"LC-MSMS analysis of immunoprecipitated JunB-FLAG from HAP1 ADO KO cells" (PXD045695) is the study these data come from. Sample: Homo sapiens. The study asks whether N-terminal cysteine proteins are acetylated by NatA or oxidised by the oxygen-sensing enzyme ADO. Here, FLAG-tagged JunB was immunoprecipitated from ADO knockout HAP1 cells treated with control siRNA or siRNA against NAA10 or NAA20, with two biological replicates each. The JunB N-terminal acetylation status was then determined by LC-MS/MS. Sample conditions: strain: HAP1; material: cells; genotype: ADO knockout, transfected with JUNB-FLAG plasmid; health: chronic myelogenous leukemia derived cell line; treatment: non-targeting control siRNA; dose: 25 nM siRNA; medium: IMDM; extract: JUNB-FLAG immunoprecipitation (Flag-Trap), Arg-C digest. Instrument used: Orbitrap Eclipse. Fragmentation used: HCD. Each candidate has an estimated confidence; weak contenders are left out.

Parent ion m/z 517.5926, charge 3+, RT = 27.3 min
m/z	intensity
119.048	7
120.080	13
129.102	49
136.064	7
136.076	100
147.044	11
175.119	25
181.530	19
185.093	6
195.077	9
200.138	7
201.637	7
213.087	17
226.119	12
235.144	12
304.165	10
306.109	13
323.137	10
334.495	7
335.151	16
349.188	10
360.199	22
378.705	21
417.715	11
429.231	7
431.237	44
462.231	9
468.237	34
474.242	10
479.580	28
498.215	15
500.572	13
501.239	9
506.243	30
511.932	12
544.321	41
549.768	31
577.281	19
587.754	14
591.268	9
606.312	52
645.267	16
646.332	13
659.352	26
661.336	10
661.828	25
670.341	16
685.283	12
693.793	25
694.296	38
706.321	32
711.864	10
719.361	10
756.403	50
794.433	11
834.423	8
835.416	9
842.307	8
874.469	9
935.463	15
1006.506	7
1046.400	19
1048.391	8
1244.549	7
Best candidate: NPQLYTKEC[Carbamidomethyl]LER (near certain, 99%)
Formula: C66H107N19O22S
Calculated mass: 1549.7559 Da
Cleavages seen: 10 of 11
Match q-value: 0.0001
Protein: Mediator of RNA polymerase II transcription subunit 10 (MED10, Q9BTT4)
Position in protein: 76-87
Taxon: Homo sapiens
Measured neutral mass: 1549.756 Da
Order not shown by the fragments: C9-L10
Fragment ions:
175.119: y1
304.165: y2
577.281: y4
706.321: y5
834.423: y6
417.715: y6^2
935.463: y7
468.237: y7^2
549.768: y8^2
606.312: y9^2
670.341: y10^2
479.580: y11^3
661.336: y10-H2O^2
661.828: y10-NH3^2
195.077: b2-NH3
323.137: b3-NH3
136.076: immonium Y